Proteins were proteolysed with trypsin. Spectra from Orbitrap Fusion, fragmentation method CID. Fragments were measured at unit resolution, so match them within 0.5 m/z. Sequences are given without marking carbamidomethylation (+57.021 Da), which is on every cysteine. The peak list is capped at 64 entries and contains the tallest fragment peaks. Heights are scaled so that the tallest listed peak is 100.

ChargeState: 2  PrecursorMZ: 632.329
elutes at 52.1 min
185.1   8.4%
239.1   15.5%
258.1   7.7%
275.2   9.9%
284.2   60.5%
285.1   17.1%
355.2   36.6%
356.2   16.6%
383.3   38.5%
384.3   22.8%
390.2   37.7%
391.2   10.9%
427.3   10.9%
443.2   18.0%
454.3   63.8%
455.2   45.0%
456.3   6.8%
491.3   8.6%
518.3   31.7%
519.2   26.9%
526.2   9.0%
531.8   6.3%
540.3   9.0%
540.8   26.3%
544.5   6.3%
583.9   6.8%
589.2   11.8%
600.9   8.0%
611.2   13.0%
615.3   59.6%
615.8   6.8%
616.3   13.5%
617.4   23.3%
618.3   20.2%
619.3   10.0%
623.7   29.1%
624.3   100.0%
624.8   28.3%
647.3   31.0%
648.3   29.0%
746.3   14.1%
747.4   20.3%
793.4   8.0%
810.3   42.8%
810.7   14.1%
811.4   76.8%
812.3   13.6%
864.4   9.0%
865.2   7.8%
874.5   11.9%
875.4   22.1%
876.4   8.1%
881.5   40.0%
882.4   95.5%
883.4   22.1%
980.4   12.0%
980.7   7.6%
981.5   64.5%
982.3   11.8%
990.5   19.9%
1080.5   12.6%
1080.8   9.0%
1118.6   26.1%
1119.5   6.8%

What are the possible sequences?
ALVVAYEQDQK
Conf.: very strong

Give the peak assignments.
- 275.2: y2 +QK
- 390.2: y3 +D
- 518.3: y4 +Q
- 647.3: y5 +E
- 810.3: y6 +Y
- 881.5: y7 +A
- 980.4: y8 +V
- 540.3: y9²⁺ +V
- 185.1: b2 +AL
- 284.2: b3 +V
- 383.3: b4 +V
- 454.3: b5 +A
- 617.4: b6 +Y
- 746.3: b7 +E
- 874.5: b8 +Q
- 258.1: y2-NH3
- 793.4: y6-NH3
- 864.4: y7-NH3
- 355.2: a4
- 624.3: parent-NH3²⁺
- 391.2: y3 iso1

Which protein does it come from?
Uncharacterized protein (AB1Y20_000244, A0AB34K4V7), residues 184 to 194.

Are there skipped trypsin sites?
Count: 0.